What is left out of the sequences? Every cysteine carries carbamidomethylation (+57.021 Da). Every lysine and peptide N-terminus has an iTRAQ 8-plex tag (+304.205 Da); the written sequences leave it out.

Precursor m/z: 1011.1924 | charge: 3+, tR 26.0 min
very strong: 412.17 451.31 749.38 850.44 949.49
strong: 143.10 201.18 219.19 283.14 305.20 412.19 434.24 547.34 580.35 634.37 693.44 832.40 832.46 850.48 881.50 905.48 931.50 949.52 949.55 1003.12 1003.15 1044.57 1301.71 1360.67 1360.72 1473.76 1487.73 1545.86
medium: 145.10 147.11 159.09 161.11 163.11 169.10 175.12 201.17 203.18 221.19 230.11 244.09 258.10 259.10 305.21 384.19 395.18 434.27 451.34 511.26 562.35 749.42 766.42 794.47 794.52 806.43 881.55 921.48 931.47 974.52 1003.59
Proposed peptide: EISDTVPANEIAGEQEYSTLEK
Probability correct: 99%
Modifications: only the fixed ones | Theoretical neutral mass: 3030.5495 Da | Error: +1.9 ppm | Precursor neutral mass: 3030.555 Da
Identified fragments:
  258.10 AGE internal
  451.31 y1
  547.34 b2
  562.35 y2-H2O
  580.35 y2
  634.37 b3
  693.44 y3
  749.38 b4
  850.44 b5
  931.50 b6-H2O
  949.52 b6
  1044.57 y6
  1301.71 y8
  1360.67 b10
  1473.76 b11
  1487.73 y10

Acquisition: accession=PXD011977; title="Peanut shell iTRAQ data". organism=Arachis hypogaea. Experimental condition: run type: fraction series; material: shell; extract: high-pH reversed-phase peptide fraction; itraq channels: mixed treatment conditions. Proteolysis was carried out with trypsin. These spectra were measured on TripleTOF 5600.